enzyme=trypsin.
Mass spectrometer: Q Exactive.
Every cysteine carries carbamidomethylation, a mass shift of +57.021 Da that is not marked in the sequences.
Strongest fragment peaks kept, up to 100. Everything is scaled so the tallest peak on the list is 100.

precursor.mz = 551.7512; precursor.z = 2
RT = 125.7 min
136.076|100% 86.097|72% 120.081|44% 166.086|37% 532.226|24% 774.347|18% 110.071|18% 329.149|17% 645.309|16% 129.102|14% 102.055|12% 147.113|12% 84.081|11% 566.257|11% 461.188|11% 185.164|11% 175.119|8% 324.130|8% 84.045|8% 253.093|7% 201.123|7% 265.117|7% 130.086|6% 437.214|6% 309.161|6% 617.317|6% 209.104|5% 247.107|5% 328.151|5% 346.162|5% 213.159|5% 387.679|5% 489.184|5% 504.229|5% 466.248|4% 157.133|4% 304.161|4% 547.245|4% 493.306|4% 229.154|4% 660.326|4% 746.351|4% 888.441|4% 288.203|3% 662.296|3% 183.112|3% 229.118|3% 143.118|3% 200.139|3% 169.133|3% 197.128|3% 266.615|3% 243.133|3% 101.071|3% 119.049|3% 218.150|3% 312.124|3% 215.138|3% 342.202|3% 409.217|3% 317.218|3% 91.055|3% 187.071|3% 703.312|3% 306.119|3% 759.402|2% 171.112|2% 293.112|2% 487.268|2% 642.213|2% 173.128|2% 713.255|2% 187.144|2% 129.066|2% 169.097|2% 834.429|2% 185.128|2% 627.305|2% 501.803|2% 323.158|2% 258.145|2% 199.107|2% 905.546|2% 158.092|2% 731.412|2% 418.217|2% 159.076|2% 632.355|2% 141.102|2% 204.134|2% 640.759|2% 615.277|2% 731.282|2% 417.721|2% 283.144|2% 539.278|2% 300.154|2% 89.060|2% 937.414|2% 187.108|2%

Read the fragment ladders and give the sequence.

A neutral mass of 1101.488 Da follows from the precursor at m/z 551.7512 with charge 2+.

b ions in order from the N-terminus, measured from a proton (1.007):
b2 209.104: +208.097 = possibly A + H
b3 346.162: +137.058 = H
b4 461.188: +115.026 = D
b5 532.226: +71.038 = A
b6 645.309: +113.083 = L/I
b7 774.347: +129.038 = E
b8 937.414: +163.067 = Y
MH+ - H2O - last b ion: 147.07 = F

From these steps alone: {208.097}HDALEYF. L is written for L/I.

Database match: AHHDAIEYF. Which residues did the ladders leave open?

AH accounts for the 208.097 gap (calc. 208.096).
Calculated mass 1101.488 Da; observed 1101.488 Da.

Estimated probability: 0.99
Fragment assignments: 166.086 -> y1; 329.149 -> y2; 209.104 -> b2; 346.162 -> b3; 461.188 -> b4; 532.226 -> b5; 266.615 -> b5 2+; 645.309 -> b6; 323.158 -> b6 2+; 774.347 -> b7; 387.679 -> b7 2+; 937.414 -> b8; 328.151 -> b3-H2O; 504.229 -> a5; 617.317 -> a6; 746.351 -> a7; 157.133 -> int(AI-CO); 159.076 -> int(DA-CO); 185.128 -> int(AI); 187.071 -> int(DA); 215.138 -> int(IE-CO); 243.133 -> int(IE); 253.093 -> int(HD); 265.117 -> int(EY-CO); 293.112 -> int(EY); 300.154 -> int(DAI); 324.130 -> int(HDA); 437.214 -> int(HDAI); 84.045 -> immonium E-H2O; 86.097 -> immonium L/I; 102.055 -> immonium E; 110.071 -> immonium H; 120.081 -> immonium F; 136.076 -> immonium Y